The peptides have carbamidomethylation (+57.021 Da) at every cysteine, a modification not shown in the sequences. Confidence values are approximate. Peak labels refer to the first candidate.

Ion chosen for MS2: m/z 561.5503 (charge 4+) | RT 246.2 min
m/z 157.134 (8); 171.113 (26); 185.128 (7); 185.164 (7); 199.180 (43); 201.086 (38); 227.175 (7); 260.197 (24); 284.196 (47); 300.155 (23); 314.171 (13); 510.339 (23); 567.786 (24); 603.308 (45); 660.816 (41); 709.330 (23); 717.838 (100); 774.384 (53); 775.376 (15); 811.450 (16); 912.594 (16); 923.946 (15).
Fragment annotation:
| m/z | ion |
|---|---|
| 260.197 | y2+ +LK |
| 510.339 | y4+ +LH |
| 811.450 | y6+ +WD |
| 567.786 | y9++ +GEH |
| 603.308 | y10++ +A |
| 660.816 | y11++ +D |
| 717.838 | y12++ +N |
| 774.384 | y13++ +L |
| 923.946 | y16++ +AEV |
| 171.113 | b2+ +GL |
| 284.196 | b3+ +L |
| 709.330 | y12-NH3++ |
| 157.134 | internal-LA-CO |
| 185.128 | internal-LA |
| 199.180 | internal-LL-CO |
| 201.086 | internal-AE |
| 227.175 | internal-LL |
| 300.155 | internal-AEV |
| 314.171 | internal-LAE |
Peptide call: GLLLAEVLNDAGEHWDLHLK (confident, 99%)
Elemental formula: C102H159N27O30
Explained intensity: 94%
Bond coverage: 11 of 19
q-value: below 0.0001
Species: Pseudomonas putida
Measured neutral mass: 2242.172 Da
Stretches of unproven order: G1-L2, A5-V7, G12-H14, W15-D16, L17-H18, L19-K20

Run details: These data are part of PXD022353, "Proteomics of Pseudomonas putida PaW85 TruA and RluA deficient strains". Sample source (organism): Pseudomonas putida KT2440. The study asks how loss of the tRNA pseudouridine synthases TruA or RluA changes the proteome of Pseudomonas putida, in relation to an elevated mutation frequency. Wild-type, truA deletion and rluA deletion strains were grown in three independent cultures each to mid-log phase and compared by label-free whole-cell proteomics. Proteins were subjected to digestion with trypsin. Data acquired on LTQ Orbitrap XL.